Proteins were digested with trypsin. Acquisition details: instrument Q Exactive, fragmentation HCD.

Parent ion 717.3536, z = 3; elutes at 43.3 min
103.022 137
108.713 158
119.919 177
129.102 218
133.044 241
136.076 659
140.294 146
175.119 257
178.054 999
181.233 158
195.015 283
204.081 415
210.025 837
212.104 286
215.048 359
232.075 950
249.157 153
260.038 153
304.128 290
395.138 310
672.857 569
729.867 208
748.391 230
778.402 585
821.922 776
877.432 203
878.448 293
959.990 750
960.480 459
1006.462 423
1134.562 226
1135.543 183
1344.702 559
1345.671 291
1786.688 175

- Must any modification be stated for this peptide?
  Yes. The peptide carries the following: carbamidomethylation on C2.

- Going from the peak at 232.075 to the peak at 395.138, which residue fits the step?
  A difference of 163.063 is observed; it matches tyrosine (Y), residue mass 163.063.

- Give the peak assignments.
  232.075	b2
821.922	y14^2
959.990	y16^2
136.076	Y immonium
778.402	y13^2
672.857	y11^2
1344.702	y11
1006.462	y8
204.081	a2
395.138	b3
878.448	y15^2
212.104	int. PN
175.119	y1
133.044	C(cam) immonium
748.391	y6
1134.562	y9
729.867	y12^2
877.432	y7

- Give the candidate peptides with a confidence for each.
  AC(+57.02)YLSPNPLKEETLETER
Confidence in the match: confident

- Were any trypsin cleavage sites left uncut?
  1 found, after K10.

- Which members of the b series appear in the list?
  b2 and b3.

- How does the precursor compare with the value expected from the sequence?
  theoretical_mz=717.3527; error=+1.3 ppm.

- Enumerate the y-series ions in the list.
  y1, y6, y7, y8, y9, y11, y12, y13, y14, y15 and y16.